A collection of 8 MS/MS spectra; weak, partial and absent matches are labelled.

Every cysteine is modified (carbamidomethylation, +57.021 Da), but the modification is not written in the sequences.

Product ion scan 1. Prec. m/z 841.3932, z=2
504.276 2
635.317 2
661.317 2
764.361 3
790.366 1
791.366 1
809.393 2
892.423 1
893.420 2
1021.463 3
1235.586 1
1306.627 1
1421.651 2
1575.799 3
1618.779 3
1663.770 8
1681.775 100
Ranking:
1) M(+15.99)LDAK(+86.04)EQEMTEVR (40%)
2) something unlisted (60%)
Observed mass: 1680.772 Da
Marked peaks: 504.276 -> y4 | 635.317 -> y5 | 661.317 -> b5 | 764.361 -> y6 | 790.366 -> b6 | 809.393 -> precursor-CH4SO++ | 892.423 -> y7 | 1021.463 -> y8 | 1235.586 -> y9 | 1306.627 -> y10 | 1421.651 -> y11 | 1681.775 -> precursor

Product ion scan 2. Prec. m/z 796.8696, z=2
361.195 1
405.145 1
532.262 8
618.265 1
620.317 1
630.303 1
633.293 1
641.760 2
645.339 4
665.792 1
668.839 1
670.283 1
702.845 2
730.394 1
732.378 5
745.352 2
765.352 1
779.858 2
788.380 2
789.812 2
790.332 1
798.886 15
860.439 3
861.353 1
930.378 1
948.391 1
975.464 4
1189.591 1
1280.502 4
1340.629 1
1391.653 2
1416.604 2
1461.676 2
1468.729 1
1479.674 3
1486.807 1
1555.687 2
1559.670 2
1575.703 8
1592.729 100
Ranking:
1) NSSDK(+86.04)DQSLGNWR (90%)
Calculated mass: 1591.7227 Da | Mass error: +1.2 ppm | Observed mass: 1591.725 Da
Marked peaks: 361.195 -> y2 | 532.262 -> y4 | 618.265 -> b5 | 645.339 -> y5 | 732.378 -> y6 | 860.439 -> y7 | 861.353 -> b7 | 930.378 -> b8-H2O | 948.391 -> b8 | 975.464 -> y8 | 1189.591 -> y9 | 1391.653 -> y11 | 1461.676 -> y12-NH3 | 1592.729 -> precursor

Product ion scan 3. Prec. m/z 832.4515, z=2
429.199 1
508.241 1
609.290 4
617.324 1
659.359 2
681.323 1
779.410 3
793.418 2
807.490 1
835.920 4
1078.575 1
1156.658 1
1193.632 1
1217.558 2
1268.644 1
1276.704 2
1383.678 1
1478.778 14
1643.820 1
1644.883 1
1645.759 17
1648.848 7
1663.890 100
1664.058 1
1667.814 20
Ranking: unknown
Observed mass: 1662.888 Da

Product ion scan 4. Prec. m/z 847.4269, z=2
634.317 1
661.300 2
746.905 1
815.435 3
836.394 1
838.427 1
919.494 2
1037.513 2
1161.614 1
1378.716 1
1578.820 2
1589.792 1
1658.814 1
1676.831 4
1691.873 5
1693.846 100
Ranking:
1) DSIQK(+86.04)SLHM(+15.99)YLEK (35%)
2) something unlisted (65%)
Observed mass: 1692.839 Da
Marked peaks: 836.394 -> y6 | 838.427 -> precursor-H2O++ | 1378.716 -> y10 | 1578.820 -> y12 | 1693.846 -> precursor

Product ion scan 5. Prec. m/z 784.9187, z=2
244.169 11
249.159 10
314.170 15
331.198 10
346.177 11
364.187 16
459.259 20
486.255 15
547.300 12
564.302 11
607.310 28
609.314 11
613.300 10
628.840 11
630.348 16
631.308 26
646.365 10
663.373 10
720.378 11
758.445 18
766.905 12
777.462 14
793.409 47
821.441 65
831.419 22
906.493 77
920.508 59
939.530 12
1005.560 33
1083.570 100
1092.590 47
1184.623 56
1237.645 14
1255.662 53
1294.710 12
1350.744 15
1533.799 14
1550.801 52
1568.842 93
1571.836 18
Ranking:
1) EAIATYVK(+86.04)EFSPK (90%)
Calculated mass: 1567.8134 Da | Mass error: +6.0 ppm | Observed mass: 1567.823 Da
Marked peaks: 244.169 -> y2 | 314.170 -> b3 | 331.198 -> y3 | 346.177 -> int TYV-H2O | 364.187 -> int TYV | 486.255 -> b5 | 607.310 -> y5 | 631.308 -> b6-H2O | 821.441 -> y6 | 920.508 -> y7 | 1083.570 -> y8 | 1184.623 -> y9 | 1237.645 -> y10-H2O | 1255.662 -> y10 | 1350.744 -> y11-H2O

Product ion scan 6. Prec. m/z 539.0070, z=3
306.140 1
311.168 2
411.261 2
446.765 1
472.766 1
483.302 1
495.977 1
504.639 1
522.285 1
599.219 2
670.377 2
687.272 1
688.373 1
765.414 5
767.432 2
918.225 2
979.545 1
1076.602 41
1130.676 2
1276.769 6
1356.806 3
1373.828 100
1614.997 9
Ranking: unidentified
Observed mass: 1613.999 Da

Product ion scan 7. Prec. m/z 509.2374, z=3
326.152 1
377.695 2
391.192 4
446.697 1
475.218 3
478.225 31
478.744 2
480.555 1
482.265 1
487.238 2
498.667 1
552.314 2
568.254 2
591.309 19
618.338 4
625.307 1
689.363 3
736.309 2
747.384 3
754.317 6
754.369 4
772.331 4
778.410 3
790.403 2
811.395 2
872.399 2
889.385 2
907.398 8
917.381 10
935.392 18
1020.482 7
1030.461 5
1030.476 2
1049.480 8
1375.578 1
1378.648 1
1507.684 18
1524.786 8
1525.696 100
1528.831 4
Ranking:
1) EM(+15.99)HK(+86.04)SGYLSSER (90%)
Calculated mass: 1524.6879 Da | Mass error: +1.6 ppm | Observed mass: 1524.690 Da
Marked peaks: 377.695 -> y6++ | 391.192 -> y3 | 478.225 -> y4 | 568.254 -> b9++ | 591.309 -> y5 | 625.307 -> y10++ | 754.317 -> b6-H2O | 754.369 -> y6 | 772.331 -> b6 | 811.395 -> y7 | 907.398 -> a7 | 917.381 -> b7-H2O | 935.392 -> b7 | 1030.461 -> b8-H2O | 1378.648 -> y11-H2O | 1525.696 -> precursor

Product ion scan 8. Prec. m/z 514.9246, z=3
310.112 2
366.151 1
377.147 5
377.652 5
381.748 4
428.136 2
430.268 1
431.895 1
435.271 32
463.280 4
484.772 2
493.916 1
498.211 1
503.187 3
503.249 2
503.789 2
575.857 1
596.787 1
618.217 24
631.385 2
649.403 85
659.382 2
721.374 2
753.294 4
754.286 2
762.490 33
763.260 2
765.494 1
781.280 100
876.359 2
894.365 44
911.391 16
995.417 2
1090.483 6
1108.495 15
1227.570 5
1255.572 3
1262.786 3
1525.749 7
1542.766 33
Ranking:
1) YHSDDYIK(+86.04)FLR (90%)
Calculated mass: 1541.7514 Da | Mass error: +0.3 ppm | Observed mass: 1541.752 Da
Marked peaks: 381.748 -> y5++ | 435.271 -> y3 | 463.280 -> y6++ | 503.187 -> b4 | 618.217 -> b5 | 649.403 -> y4 | 762.490 -> y5 | 781.280 -> b6 | 876.359 -> b7-H2O | 894.365 -> b7 | 1090.483 -> b8-H2O | 1108.495 -> b8 | 1227.570 -> a9 | 1255.572 -> b9 | 1542.766 -> precursor

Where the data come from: Sample species: Mus musculus. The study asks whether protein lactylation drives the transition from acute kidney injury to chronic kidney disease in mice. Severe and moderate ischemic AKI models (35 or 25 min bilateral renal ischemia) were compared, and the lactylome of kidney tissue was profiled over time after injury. The sample was digested using trypsin. Spectrometer: timsTOF Pro. The peak lists were processed by MaxQuant, which moves fragments of known charge to their 1+ m/z.